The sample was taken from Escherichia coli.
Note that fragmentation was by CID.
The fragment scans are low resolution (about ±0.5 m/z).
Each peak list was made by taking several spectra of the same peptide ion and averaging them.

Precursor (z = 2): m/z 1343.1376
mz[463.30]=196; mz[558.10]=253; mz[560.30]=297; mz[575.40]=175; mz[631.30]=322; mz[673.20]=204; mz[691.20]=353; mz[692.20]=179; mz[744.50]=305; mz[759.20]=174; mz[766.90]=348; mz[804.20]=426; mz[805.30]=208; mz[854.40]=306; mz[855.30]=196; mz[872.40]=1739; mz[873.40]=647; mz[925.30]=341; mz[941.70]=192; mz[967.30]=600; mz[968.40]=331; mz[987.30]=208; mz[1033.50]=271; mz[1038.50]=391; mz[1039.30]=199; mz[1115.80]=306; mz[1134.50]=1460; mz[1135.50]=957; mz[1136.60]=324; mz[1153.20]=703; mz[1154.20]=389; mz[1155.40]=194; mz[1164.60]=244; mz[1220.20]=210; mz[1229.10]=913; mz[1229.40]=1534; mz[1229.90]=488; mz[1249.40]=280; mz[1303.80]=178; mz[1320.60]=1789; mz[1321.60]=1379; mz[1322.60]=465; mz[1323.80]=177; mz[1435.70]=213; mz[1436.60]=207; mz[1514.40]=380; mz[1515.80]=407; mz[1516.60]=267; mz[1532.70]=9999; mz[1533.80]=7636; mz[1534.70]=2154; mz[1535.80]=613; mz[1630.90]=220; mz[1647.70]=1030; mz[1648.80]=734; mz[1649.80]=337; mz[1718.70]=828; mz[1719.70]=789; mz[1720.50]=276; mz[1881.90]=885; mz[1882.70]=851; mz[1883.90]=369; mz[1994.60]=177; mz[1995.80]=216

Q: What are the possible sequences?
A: {"LDEVYALYADPDADFDKLAAEQGR": 0.99}

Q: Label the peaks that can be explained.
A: {"560.30": "y5", "631.30": "y6", "744.50": "y7", "872.40": "y8", "987.30": "y9", "1134.50": "y10", "1249.40": "y11", "1320.60": "y12", "1435.70": "y13", "1532.70": "y14", "766.90": "y14++", "1647.70": "y15", "1718.70": "y16", "1881.90": "y17", "1033.50": "y19++", "1164.60": "y21++", "1229.40": "y22++", "691.20": "b6", "804.20": "b7", "967.30": "b8", "1038.50": "b9", "1436.60": "b13", "854.40": "y8-H2O", "673.20": "b6-H2O", "692.20": "b6 M+1", "805.30": "b7 M+1", "873.40": "y8 M+1", "968.40": "b8 M+1", "1039.30": "b9 M+1", "1321.60": "y12 M+1", "1533.80": "y14 M+1", "1648.80": "y15 M+1", "1719.70": "y16 M+1"}

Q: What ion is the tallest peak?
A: m/z 1532.70: y14, the last 14 residues (PDADFDKLAAEQGR), charge 1+.

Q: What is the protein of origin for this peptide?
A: Energy-dependent translational throttle protein EttA (ettA, P0A9W3), residues 104 to 127.

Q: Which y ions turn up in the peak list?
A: y5, y6, y7, y8, y9, y10, y11, y12, y13, y14, y15, y16, y17, y19, y21 and y22.

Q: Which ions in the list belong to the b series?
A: b6, b7, b8, b9 and b13.